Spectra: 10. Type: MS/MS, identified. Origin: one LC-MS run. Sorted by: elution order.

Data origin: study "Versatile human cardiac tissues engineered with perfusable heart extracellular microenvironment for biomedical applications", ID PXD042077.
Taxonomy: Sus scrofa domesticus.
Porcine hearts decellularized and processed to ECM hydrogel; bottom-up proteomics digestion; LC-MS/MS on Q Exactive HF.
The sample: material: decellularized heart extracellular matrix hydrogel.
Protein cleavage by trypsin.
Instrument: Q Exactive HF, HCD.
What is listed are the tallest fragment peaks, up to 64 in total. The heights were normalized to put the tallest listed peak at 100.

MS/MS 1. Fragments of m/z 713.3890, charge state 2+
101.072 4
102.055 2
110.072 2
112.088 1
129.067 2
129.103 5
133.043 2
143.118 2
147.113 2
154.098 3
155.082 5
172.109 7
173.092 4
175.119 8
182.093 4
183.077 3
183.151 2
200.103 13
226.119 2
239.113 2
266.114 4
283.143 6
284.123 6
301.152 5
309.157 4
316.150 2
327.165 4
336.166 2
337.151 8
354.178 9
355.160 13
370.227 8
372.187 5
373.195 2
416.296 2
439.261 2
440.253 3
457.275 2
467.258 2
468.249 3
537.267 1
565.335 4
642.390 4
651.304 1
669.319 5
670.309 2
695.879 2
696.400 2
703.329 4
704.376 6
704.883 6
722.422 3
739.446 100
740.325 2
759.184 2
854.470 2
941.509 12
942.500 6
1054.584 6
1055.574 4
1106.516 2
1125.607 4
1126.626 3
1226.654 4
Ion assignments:
y1: 175.119
y3: 416.296
y5: 642.390
y6: 739.446
y6++: 370.227
y7: 854.470
y8: 941.509
y9: 1054.584
y10: 1125.607
y11: 1226.654
b2: 200.103
b3: 301.152
b4: 372.187
y6-NH3: 722.422
b2-H2O: 182.093
b2-NH3: 183.077
b3-H2O: 283.143
b3-NH3: 284.123
b4-H2O: 354.178
b4-NH3: 355.160
b5-H2O: 467.258
b5-NH3: 468.249
b7-H2O: 669.319
b7-NH3: 670.309
b11-NH3: 1106.516
a1: 101.072
a2: 172.109
precursor-H2O++: 704.376
precursor-NH3++: 704.883
internal AT-H2O: 155.082
internal AT: 173.092
internal ISD: 316.150
internal PPELK: 565.335
Imm-E: 102.055
Imm-R-NH3: 112.088
Peptide matches:
1. QATAISDPPELKR | 99%
Modifications: none | Intensity explained: 77% | Bonds covered: 9 of 12 | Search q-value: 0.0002

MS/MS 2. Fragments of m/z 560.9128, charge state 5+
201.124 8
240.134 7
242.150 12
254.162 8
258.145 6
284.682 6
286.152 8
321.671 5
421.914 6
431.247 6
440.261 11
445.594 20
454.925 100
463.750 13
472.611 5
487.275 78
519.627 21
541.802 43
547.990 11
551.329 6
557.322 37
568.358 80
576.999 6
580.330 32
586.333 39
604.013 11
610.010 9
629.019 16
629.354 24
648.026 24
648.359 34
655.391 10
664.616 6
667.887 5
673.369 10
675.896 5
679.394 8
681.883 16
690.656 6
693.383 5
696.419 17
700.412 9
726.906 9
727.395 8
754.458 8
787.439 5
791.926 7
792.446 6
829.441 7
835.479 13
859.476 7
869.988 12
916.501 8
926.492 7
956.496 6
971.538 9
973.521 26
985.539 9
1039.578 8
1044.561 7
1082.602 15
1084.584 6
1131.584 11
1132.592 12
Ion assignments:
y5: 568.358
y5++: 284.682
y6: 696.419
y7: 859.476
y8: 916.501
y9: 973.521
y10: 1044.561
y11: 1131.584
b4++: 286.152
b5++: 321.671
b11+++: 431.247
b12++: 681.883
b12+++: 454.925
b13+++: 487.275
b14+++: 519.627
b15++: 835.479
b15+++: 557.322
b16+++: 586.333
b17+++: 610.010
b18+++: 629.019
b19++: 971.538
b19+++: 648.026
y2-NH3: 201.124
y5-NH3: 551.329
y6-NH3: 679.394
y9-NH3: 956.496
b12-NH3++: 673.369
b16-H2O++: 869.988
internal RP: 254.162
b18+++ isotope: 629.354
b19+++ isotope: 648.359
y11 isotope: 1132.592
Peptide matches:
1. RREEAPSLRPVAPPISAGGYQPRPAK | 99%
Modifications: none | Intensity explained: 67% | Bonds covered: 13 of 25 | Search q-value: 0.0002

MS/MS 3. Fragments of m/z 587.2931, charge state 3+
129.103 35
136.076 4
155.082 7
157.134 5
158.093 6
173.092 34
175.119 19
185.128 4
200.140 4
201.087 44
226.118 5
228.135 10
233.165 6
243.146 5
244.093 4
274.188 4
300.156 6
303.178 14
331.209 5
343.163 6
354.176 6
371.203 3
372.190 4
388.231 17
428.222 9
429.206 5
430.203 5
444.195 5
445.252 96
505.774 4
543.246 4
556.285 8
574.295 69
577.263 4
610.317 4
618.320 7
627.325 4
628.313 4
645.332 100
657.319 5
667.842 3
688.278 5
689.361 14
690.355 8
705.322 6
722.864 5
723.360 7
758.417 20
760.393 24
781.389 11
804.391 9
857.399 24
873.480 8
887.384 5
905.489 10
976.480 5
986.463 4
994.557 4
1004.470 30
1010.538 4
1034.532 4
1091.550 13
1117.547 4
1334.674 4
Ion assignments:
y1: 175.119
y3: 303.178
y6: 618.320
y7: 689.361
y8: 760.393
y9: 873.480
y10: 1010.538
y10++: 505.774
b2: 200.140
b7: 887.384
b7++: 444.195
y1-NH3: 158.093
y8-NH3++: 372.190
Imm-Y: 136.076
Peptide matches:
1. AKEEYEHLAASLDGAR | 90%
Modifications: none | Intensity explained: 15% | Bonds covered: 8 of 15 | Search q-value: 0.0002
Probably mixed in: AEVQDKGEFLAEGGGVR/3 at m/z 587.97, with b2 201.087, y2 274.188, b3 300.156, y3 331.209, y4 388.231, y5 445.252, y6 574.295, y7 645.332, y8 758.417, b8 857.399, y9 905.489, b9 1004.470, y10 1034.532, y11 1091.550, b10 1117.547, y13 1334.674

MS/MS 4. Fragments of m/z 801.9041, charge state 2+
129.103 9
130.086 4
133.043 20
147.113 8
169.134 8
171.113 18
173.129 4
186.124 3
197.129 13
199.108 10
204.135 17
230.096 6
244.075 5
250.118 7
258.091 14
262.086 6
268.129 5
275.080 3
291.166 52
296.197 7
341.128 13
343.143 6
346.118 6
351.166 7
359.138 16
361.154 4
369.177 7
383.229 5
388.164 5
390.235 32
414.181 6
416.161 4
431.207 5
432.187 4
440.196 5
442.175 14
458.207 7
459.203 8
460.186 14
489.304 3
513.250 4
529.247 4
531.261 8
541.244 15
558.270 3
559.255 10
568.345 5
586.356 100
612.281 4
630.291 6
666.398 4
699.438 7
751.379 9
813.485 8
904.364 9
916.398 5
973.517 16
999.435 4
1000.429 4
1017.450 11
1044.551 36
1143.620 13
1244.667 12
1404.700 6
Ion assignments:
y1: 147.113
y2: 204.135
y3: 291.166
y4: 390.235
y5: 489.304
y6: 586.356
y7: 699.438
y8: 813.485
y9: 973.517
y10: 1044.551
y11: 1143.620
y12: 1244.667
y13: 1404.700
y14++: 751.379
b2: 199.108
b3: 359.138
b4: 460.186
b5: 559.255
b6: 630.291
b8: 904.364
b9: 1017.450
y1-H2O: 129.103
y1-NH3: 130.086
y2-H2O: 186.124
y6-H2O: 568.345
b3-H2O: 341.128
b4-H2O: 442.175
b5-H2O: 541.244
b6-H2O: 612.281
b9-H2O: 999.435
b9-NH3: 1000.429
a2: 171.113
a5: 531.261
internal PV-CO: 169.134
internal PV: 197.129
internal PC[+57.0215]-CO: 230.096
internal C[+57.0215]T-H2O: 244.075
internal PC[+57.0215]: 258.091
internal C[+57.0215]T: 262.086
internal C[+57.0215]N: 275.080
internal PVV: 296.197
internal C[+57.0215]TV-H2O: 343.143
internal AC[+57.0215]N: 346.118
internal C[+57.0215]TV: 361.154
internal PVVS: 383.229
internal C[+57.0215]NI: 388.164
internal PC[+57.0215]TV: 458.207
internal AC[+57.0215]NI: 459.203
internal PC[+57.0215]TVA: 529.247
Imm-C(cam): 133.043
Peptide matches:
1. TPC[+57.0215]TVAC[+57.0215]NIPVVSGK | 99%
Modifications: carbamidomethylation on C3 and carbamidomethylation on C7 | Intensity explained: 90% | Bonds covered: 14 of 14 | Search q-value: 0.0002

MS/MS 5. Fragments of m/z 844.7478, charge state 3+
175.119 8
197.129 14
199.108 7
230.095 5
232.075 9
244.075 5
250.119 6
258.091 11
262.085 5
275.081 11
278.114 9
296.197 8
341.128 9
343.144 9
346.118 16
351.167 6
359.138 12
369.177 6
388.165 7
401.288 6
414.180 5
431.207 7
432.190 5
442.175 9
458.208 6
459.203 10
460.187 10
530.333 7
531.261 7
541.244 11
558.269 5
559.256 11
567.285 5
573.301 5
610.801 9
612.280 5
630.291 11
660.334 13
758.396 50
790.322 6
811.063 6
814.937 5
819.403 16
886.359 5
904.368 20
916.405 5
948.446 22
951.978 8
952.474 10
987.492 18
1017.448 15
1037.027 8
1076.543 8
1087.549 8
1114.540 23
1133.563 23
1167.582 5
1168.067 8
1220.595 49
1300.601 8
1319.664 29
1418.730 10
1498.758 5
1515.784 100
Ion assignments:
y1: 175.119
y3: 401.288
y4: 530.333
y6: 819.403
y7: 948.446
y8: 1076.543
y9: 1133.563
y9++: 567.285
y10: 1220.595
y10++: 610.801
y11: 1319.664
y11++: 660.334
y12: 1418.730
y13: 1515.784
y13++: 758.396
y14++: 814.937
y16++: 951.978
y17++: 987.492
y18++: 1037.027
y19++: 1087.549
y21+++: 811.063
b2: 199.108
b3: 359.138
b4: 460.187
b5: 559.256
b6: 630.291
b7: 790.322
b8: 904.368
b9: 1017.448
y13-NH3: 1498.758
b3-H2O: 341.128
b4-H2O: 442.175
b5-H2O: 541.244
b6-H2O: 612.280
b8-H2O: 886.359
a4: 432.190
a5: 531.261
internal PV: 197.129
internal PC[+57.0215]-CO: 230.095
internal AC[+57.0215]: 232.075
internal C[+57.0215]T-H2O: 244.075
internal PC[+57.0215]: 258.091
internal C[+57.0215]T: 262.085
internal C[+57.0215]N: 275.081
internal PVV: 296.197
internal AC[+57.0215]N: 346.118
internal C[+57.0215]NI: 388.165
internal PC[+57.0215]TV: 458.208
internal AC[+57.0215]NI: 459.203
y16++ isotope: 952.474
Peptide matches:
1. TPC[+57.0215]TVAC[+57.0215]NIPVVSGKEC[+57.0215]EEIIR | 98%
Modifications: carbamidomethylation on C3, carbamidomethylation on C7 and carbamidomethylation on C17 | Intensity explained: 87% | Bonds covered: 19 of 21 | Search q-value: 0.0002

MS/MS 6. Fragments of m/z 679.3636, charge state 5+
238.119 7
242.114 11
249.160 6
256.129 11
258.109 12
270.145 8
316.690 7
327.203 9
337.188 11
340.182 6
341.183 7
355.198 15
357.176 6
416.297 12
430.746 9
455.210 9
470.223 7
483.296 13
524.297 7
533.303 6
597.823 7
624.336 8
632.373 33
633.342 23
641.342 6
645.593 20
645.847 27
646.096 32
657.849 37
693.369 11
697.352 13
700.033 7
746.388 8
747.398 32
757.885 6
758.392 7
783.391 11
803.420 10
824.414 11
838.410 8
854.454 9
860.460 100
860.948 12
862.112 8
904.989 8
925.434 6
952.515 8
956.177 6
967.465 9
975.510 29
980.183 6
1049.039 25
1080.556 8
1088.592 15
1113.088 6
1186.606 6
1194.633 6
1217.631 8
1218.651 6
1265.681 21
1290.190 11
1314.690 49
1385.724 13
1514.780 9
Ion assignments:
y3: 416.297
y5: 632.373
y5++: 316.690
y6: 747.398
y7++: 430.746
y8: 975.510
y9: 1088.592
y10: 1217.631
y11: 1314.690
y11++: 657.849
y12: 1385.724
y12++: 693.369
y13: 1514.780
y13++: 757.885
y16+++: 624.336
y18++: 1049.039
y19++: 1113.088
y23++: 1290.190
y23+++: 860.460
y26+++: 956.177
b4: 327.203
b8-H2O: 697.352
internal PGT-H2O: 238.119
internal PGT: 256.129
internal GEA: 258.109
internal KPE-H2O: 337.188
internal SVPG: 341.183
internal KPE: 355.198
internal GLGE: 357.176
internal KPED: 470.223
internal PGTVK: 483.296
y13++ isotope: 758.392
Peptide matches:
1. VGLGEATSVPGTVKPEDKLEAPELDLDSELRK | 99%
Modifications: none | Intensity explained: 62% | Bonds covered: 16 of 31 | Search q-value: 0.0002

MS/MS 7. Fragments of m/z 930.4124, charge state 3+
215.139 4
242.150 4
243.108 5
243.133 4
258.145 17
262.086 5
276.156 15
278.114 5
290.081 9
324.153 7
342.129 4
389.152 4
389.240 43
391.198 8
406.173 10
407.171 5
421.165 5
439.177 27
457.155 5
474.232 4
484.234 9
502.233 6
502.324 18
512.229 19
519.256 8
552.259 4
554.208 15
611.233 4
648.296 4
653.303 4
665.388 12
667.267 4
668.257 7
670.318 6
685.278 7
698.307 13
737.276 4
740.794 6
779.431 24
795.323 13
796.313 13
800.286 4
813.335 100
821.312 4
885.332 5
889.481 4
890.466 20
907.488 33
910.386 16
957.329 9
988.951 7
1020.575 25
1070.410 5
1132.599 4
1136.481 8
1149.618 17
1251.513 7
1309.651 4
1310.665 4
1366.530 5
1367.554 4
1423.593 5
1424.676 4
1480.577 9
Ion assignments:
y2: 276.156
y3: 389.240
y4: 502.324
y5: 665.388
y6: 779.431
y7: 907.488
y8: 1020.575
y9: 1149.618
y10: 1309.651
y17++: 988.951
b2: 262.086
b4: 512.229
b5: 698.307
b6: 813.335
b6++: 407.171
b7: 910.386
b9: 1136.481
b10: 1251.513
b11: 1366.530
b13: 1480.577
b13++: 740.794
b15++: 885.332
y2-H2O: 258.145
y7-H2O: 889.481
y7-NH3: 890.466
y9-NH3: 1132.599
b6-H2O: 795.323
a4: 484.234
a5: 670.318
internal TL: 215.139
internal IQ: 242.150
internal QN: 243.108
internal EI: 243.133
internal NY: 278.114
internal C[+57.0215]E: 290.081
internal PPE: 324.153
internal PED: 342.129
internal NYI: 391.198
internal QNY: 406.173
internal PEDD: 457.155
internal IQNY: 519.256
internal LHWD: 552.259
internal PPEDD: 554.208
internal PPEDDG: 611.233
y10 isotope: 1310.665
Peptide matches:
1. C[+57.0215]TLHWDPPEDDGGC[+57.0215]EIQNYILEK | 99%
Modifications: carbamidomethylation on C1 and carbamidomethylation on C14 | Intensity explained: 83% | Bonds covered: 17 of 22 | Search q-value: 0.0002

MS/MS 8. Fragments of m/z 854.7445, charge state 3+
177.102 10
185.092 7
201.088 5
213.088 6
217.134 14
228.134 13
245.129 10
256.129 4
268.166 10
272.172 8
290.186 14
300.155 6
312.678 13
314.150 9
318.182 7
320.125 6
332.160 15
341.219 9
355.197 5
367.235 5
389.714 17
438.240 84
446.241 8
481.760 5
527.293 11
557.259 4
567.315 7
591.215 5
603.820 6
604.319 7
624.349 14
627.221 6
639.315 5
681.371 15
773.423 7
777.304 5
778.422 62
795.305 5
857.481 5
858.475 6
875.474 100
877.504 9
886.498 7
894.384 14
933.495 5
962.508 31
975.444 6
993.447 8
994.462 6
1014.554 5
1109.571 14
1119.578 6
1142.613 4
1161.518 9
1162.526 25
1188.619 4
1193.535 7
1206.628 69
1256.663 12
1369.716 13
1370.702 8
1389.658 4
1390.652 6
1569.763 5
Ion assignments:
y2: 272.172
y5: 527.293
y6: 624.349
y6++: 312.678
y7: 681.371
y8: 778.422
y8++: 389.714
y9: 875.474
y9++: 438.240
y10: 962.508
y10++: 481.760
y11: 1109.571
y12: 1206.628
y12++: 603.820
y15: 1569.763
b6: 627.221
b8: 795.305
b9: 894.384
b10: 993.447
b12: 1193.535
y12-H2O: 1188.619
b3-H2O: 320.125
b8-H2O: 777.304
b10-H2O: 975.444
internal SP: 185.092
internal AE: 201.088
internal PF-CO: 217.134
internal PF: 245.129
internal SPA: 256.129
internal PAV: 268.166
internal VAE: 300.155
internal PFS-H2O: 314.150
internal PFS: 332.160
internal AVVA: 341.219
internal SPAV: 355.197
internal PAVV: 367.235
internal PPGPP: 446.241
internal PAVVAE: 567.315
y12++ isotope: 604.319
Peptide matches:
1. SSYSDSPAVVAEYPFSPPGPPGTPR | 99%
Modifications: none | Intensity explained: 76% | Bonds covered: 14 of 24 | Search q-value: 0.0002

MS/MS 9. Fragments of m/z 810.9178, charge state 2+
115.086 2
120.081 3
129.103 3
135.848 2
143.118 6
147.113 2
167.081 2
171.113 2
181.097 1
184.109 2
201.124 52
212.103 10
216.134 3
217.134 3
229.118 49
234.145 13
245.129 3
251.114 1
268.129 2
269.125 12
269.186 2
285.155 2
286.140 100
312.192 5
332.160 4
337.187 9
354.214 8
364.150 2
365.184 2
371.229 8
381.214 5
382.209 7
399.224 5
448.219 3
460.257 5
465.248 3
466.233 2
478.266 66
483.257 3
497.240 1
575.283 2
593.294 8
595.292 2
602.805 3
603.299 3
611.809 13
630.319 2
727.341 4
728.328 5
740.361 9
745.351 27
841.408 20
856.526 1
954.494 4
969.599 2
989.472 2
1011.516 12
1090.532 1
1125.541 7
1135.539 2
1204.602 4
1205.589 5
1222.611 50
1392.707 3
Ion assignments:
y1: 147.113
y2: 234.145
y3: 381.214
y4: 478.266
y5: 593.294
y6: 740.361
y7: 841.408
y8: 954.494
y9: 1011.516
y11: 1222.611
y11++: 611.809
y13: 1392.707
b2: 229.118
b3: 286.140
b4: 399.224
y1-H2O: 129.103
y2-H2O: 216.134
y4-H2O: 460.257
y5-H2O: 575.283
y11-H2O: 1204.602
y11-NH3: 1205.589
y11-H2O++: 602.805
y11-NH3++: 603.299
b3-H2O: 268.129
a2: 201.124
a4: 371.229
internal IG-CO: 143.118
internal IG: 171.113
internal PN-CO: 184.109
internal PN: 212.103
internal PF-CO: 217.134
internal PF: 245.129
internal PNG: 269.125
internal NGL: 285.155
internal PFS: 332.160
internal TFD: 364.150
internal GLPN: 382.209
internal PNGLT: 483.257
Imm-F: 120.081
Peptide matches:
1. DIGLPNGLTFDPFSK | 99%
Modifications: none | Intensity explained: 84% | Bonds covered: 12 of 14 | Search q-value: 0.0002

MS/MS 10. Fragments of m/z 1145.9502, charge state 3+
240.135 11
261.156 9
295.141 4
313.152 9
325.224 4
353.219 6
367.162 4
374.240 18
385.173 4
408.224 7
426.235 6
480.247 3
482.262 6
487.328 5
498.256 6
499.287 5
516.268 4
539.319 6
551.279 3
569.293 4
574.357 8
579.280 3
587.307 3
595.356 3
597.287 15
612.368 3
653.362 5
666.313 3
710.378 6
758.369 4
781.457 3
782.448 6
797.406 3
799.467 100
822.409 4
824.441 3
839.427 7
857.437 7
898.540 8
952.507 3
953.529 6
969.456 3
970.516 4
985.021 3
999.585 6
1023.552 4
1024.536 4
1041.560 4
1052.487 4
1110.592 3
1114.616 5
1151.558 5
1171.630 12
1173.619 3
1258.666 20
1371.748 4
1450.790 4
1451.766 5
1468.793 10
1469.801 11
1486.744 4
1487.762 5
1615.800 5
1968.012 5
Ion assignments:
y2: 261.156
y3: 374.240
y4: 487.328
y5: 574.357
y7: 799.467
y8: 898.540
y9: 999.585
y10: 1114.616
y11: 1171.630
y12: 1258.666
y13: 1371.748
y19: 1968.012
b5: 516.268
b6: 587.307
b8: 758.369
b9: 857.437
b10: 970.516
b11: 1041.560
b15: 1468.793
y7-H2O: 781.457
y7-NH3: 782.448
b4-H2O: 385.173
b5-H2O: 498.256
b6-H2O: 569.293
b9-H2O: 839.427
b10-H2O: 952.507
b11-H2O: 1023.552
b11-NH3: 1024.536
b15-H2O: 1450.790
b15-NH3: 1451.766
internal PAA: 240.135
internal PQS-H2O: 295.141
internal PQS: 313.152
internal LPAA: 353.219
internal TVPQ: 426.235
internal PAAIE: 482.262
internal PQSIL: 539.319
internal PAAIED: 597.287
internal PQSILN: 653.362
b15 isotope: 1469.801
Peptide matches:
1. EATTLANGVLASLNLPAAIEDISGDTVPQSILNK | 99%
Modifications: none | Intensity explained: 80% | Bonds covered: 18 of 33 | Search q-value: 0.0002